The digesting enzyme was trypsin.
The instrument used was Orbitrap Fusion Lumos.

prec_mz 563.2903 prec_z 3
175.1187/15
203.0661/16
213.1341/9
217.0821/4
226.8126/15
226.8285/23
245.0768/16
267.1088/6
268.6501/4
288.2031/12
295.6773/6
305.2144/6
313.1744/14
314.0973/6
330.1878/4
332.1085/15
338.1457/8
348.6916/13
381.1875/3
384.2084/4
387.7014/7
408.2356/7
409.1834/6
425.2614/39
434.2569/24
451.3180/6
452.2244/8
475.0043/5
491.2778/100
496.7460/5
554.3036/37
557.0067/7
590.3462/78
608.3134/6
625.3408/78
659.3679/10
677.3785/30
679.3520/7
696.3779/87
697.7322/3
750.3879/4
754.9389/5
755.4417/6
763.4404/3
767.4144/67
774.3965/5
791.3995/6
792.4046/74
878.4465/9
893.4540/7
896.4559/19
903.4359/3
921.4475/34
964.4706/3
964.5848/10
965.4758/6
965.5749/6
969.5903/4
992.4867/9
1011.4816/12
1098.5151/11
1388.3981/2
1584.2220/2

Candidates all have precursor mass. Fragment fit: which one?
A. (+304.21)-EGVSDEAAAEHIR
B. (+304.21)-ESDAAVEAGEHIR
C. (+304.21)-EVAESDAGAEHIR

The answer is A, (+304.21)-EGVSDEAAAEHIR. b and y ions matched to peaks: 21 for A, 6 for B and 8 for C.

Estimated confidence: firm, 99%
Assigned peaks: 175.1187 y1+; 203.0661 int SD; 213.1341 y3++; 217.0821 int DE-CO; 245.0768 int DE; 267.1088 int EH; 268.6501 y4-H2O++; 288.2031 y2+; 305.2144 tag ion; 313.1744 y5++; 314.0973 int SDE-H2O; 332.1085 int SDE; 338.1457 int AEH; 348.6916 y6++; 384.2084 y7++; 408.2356 y3-NH3+; 409.1834 int AAEH; 425.2614 y3+; 434.2569 b1+; 491.2778 b2+; 554.3036 y4+; 590.3462 b3+; 608.3134 y5-NH3+; 625.3408 y5+; 659.3679 b4-H2O+; 677.3785 b4+; 679.3520 y6-NH3+; 696.3779 y6+; 750.3879 y7-NH3+; 767.4144 y7+; 774.3965 b5-H2O+; 792.4046 b5+; 878.4465 y8-H2O+; 893.4540 a6+; 896.4559 y8+; 903.4359 b6-H2O+; 921.4475 b6+; 992.4867 b7+; 1011.4816 y9+; 1098.5151 y10+